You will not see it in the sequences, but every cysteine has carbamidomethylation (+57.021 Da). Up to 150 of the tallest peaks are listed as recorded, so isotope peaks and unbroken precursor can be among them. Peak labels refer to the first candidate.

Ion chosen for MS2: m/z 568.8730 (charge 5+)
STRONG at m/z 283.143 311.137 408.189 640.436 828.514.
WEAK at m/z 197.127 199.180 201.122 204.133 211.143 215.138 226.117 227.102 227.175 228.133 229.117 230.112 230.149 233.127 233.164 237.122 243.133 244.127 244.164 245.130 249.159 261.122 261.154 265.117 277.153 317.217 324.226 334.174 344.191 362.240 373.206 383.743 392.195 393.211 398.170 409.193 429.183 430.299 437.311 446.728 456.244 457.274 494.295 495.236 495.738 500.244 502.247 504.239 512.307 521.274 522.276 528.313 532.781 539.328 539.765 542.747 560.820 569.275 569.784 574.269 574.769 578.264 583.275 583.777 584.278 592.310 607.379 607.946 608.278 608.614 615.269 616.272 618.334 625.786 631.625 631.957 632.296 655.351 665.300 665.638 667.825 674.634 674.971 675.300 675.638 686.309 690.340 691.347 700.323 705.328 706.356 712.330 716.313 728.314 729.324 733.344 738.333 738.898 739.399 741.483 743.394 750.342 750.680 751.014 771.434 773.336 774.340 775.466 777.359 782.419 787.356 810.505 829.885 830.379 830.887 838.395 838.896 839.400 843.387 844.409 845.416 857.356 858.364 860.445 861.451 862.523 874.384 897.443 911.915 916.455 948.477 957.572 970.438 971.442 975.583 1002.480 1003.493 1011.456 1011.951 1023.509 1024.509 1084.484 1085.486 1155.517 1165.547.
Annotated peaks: 408.189 y(3) | 583.275 b(10)^2+ | 773.336 b(7) | 521.274 y(4) | 261.154 y(2) | 1002.480 b(9) | 857.356 b(8)-NH3 | 674.971 b(17)^3+ M+1 | 674.634 b(17)^3+ | 344.191 y(3)-CH4SO | 574.269 b(10)-H2O^2+ | 592.310 y(5) | 774.340 b(7) M+1 | 838.395 y(14)^2+ | 583.777 b(10)^2+ M+1 | 874.384 b(8) | 838.896 y(14)^2+ M+1 | 429.183 b(8)-NH3^2+ | 728.314 int. PYVCHA | 712.330 b(18)^3+ | 829.885 y(14)-NH3^2+ | 574.769 b(10)-H2O^2+ M+1 | 504.239 y(4)-NH3 | 750.342 b(19)^3+ | 522.276 y(4) M+1 | 244.127 y(2)-NH3 | 584.278 b(10)^2+ M+2 | 457.274 y(4)-CH4SO | 500.244 int. DDRL | 1165.547 b(10) | 675.300 b(17)^3+ M+2 | 608.278 b(15)^3+ M+1 | 706.356 y(6) | 858.364 b(8)-NH3 M+1 | 409.193 y(3) M+1 | 631.957 b(16)^3+ M+1 | 1011.456 b(17)^2+ | 839.400 y(14)^2+ M+2 | 729.324 int. PYVCHA M+1 | 750.680 b(19)^3+ M+1 | 631.625 b(16)^3+ | 608.614 b(15)^3+ M+2 | 393.211 int. TKY | 751.014 b(19)^3+ M+2 | 632.296 b(16)^3+ M+2 | 675.638 b(17)^3+ M+3 | 528.313 y(5)-CH4SO | 1011.951 b(17)^2+ M+1 | 607.946 b(15)^3+ | 948.477 y(8)
Possible sequences:
1. SADDRLDTKYPYVCHAELNAIM[+15.9949]NK (prob. 90%)
Modified residues: oxidation on M22
Molecular formula: C121H190N34O41S2
Mass error: +0.6 ppm
Explained intensity: 32%
Backbone bonds with an ion: 12 of 23
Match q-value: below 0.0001
Observed mass: 2839.329 Da
Residues the ladder does not order: S1-D7, P11-H15, N23-K24

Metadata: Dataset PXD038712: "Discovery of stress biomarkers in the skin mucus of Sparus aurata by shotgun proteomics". Sample origin: Sparus aurata. Sample conditions: material: skin mucus; treatment: hypoxia. Protease used: trypsin. Spectra were acquired on Q Exactive.